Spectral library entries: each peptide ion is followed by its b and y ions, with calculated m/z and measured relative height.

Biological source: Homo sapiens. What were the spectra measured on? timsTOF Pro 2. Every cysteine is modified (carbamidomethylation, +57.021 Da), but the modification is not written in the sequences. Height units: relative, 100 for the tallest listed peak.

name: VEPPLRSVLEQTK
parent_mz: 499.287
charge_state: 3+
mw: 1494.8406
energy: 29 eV
mz_array: [229.118, 248.160, 359.211, 376.219, 585.846, 618.346, 634.372, 675.375, 698.893, 804.446, 960.547]
intensity_array: [31, 17, 25, 20, 41, 32, 100, 54, 49, 18, 13]
assignment: ["b2", "y2", "y6++", "y3", "y10++", "y5", "y11++", "b12++", "y12++", "y7", "y8"]

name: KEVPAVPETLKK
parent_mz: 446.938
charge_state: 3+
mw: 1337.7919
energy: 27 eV
mz_array: [357.213, 358.221, 388.292, 454.266, 489.340, 491.800, 525.303, 618.382, 624.372, 715.435, 721.424, 814.503]
intensity_array: [24, 35, 16, 18, 20, 31, 84, 20, 52, 100, 12, 21]
assignment: ["b3", "y6++", "y3", "b4", "y4", "y9++", "b5", "y5", "b6", "y6", "b7", "y7"]

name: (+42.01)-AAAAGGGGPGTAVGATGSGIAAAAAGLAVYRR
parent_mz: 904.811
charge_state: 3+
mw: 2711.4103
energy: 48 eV
mz_array: [256.129, 327.166, 384.188, 441.209, 498.231, 555.252, 709.326, 777.473, 810.374, 838.466, 866.976, 905.532, 916.510, 952.029, 976.569, 1002.553, 1031.064, 1079.590, 1108.101, 1136.611, 1165.122, 1193.633, 1229.151]
intensity_array: [63, 100, 46, 20, 20, 31, 40, 11, 32, 65, 51, 24, 32, 60, 24, 43, 51, 44, 25, 51, 38, 31, 32]
assignment: ["b3", "b4", "b5", "b6", "b7", "b8", "b10", "y6", "b11", "y18++", "y19++", "y8", "y20++", "y21++", "y9", "y22++", "y23++", "y24++", "y25++", "y26++", "y27++", "y28++", "y29++"]

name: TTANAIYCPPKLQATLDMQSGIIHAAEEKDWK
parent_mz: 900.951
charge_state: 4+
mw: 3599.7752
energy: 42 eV
mz_array: [333.192, 388.183, 459.220, 557.270, 572.304, 576.314, 698.865, 729.874, 735.367, 806.410, 871.930, 872.459, 895.398, 905.436, 929.444, 976.473, 985.986, 1036.510, 1072.028, 1089.503, 1113.532, 1136.057, 1192.599, 1226.616, 1305.173, 1353.700]
intensity_array: [59, 94, 37, 52, 95, 82, 100, 52, 75, 53, 59, 73, 16, 17, 88, 37, 83, 75, 61, 35, 46, 91, 41, 42, 49, 64]
assignment: ["y2", "b4", "b5", "y9++", "b6", "y4", "y12++", "b13++", "b7", "y14++", "y15++", "b16++", "b8", "y7", "y16++", "y8", "y17++", "y18++", "y19++", "b10", "y9", "y20++", "y21++", "y10", "y23++", "y24++"]

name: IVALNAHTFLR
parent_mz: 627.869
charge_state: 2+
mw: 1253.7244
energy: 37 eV
mz_array: [213.160, 284.197, 397.281, 435.271, 511.324, 536.319, 582.361, 673.378, 719.420, 744.415, 820.468, 858.458, 971.542, 1042.579, 1080.620, 1141.648]
intensity_array: [21, 46, 21, 17, 20, 46, 17, 63, 9, 35, 15, 77, 28, 100, 14, 31]
assignment: ["b2", "b3", "b4", "y3", "b5", "y4", "b6", "y5", "b7", "y6", "b8", "y7", "y8", "y9", "b10", "y10"]

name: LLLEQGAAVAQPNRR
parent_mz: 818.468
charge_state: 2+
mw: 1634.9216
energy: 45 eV
mz_array: [340.259, 597.361, 725.419, 796.456, 895.525, 966.562, 1039.576, 1094.620]
intensity_array: [100, 88, 74, 59, 62, 11, 12, 11]
assignment: ["b3", "b5", "b7", "b8", "b9", "b10", "y10", "b11"]

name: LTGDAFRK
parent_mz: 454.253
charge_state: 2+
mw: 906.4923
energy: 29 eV
mz_array: [303.214, 450.282, 521.319, 636.346, 693.368, 794.416]
intensity_array: [29, 53, 43, 45, 100, 62]
assignment: ["y2", "y3", "y4", "y5", "y6", "y7"]

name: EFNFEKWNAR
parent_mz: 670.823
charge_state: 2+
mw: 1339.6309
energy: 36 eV
mz_array: [277.118, 360.199, 391.161, 538.230, 546.278, 667.272, 674.373, 795.367, 803.416, 950.484, 981.446, 1064.527, 1166.526]
intensity_array: [100, 29, 42, 36, 36, 23, 80, 15, 37, 59, 37, 33, 26]
assignment: ["b2", "y3", "b3", "b4", "y4", "b5", "y5", "b6", "y6", "y7", "b7", "y8", "b9"]

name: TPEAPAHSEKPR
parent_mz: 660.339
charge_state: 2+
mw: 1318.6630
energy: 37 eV
mz_array: [272.172, 328.150, 399.187, 400.267, 616.341, 704.336, 753.400, 824.437, 920.411, 921.490, 992.527, 1048.506, 1121.570]
intensity_array: [100, 63, 59, 59, 53, 48, 65, 60, 58, 67, 60, 41, 53]
assignment: ["y2", "b3", "b4", "y3", "y5", "b7", "y6", "y7", "b9", "y8", "y9", "b10", "y10"]

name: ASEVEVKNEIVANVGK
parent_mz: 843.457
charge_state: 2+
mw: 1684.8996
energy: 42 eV
mz_array: [288.119, 387.187, 417.246, 488.283, 516.230, 587.351, 615.298, 743.393, 829.478, 857.436, 943.521, 986.479, 1071.616, 1099.563, 1170.684, 1198.631, 1269.668, 1383.711, 1398.795]
intensity_array: [83, 34, 64, 39, 100, 43, 39, 46, 41, 6, 72, 41, 25, 49, 32, 49, 22, 39, 23]
assignment: ["b3", "b4", "y4", "y5", "b5", "y6", "b6", "b7", "y8", "b8", "y9", "b9", "y10", "b10", "y11", "b11", "b12", "b13", "y13"]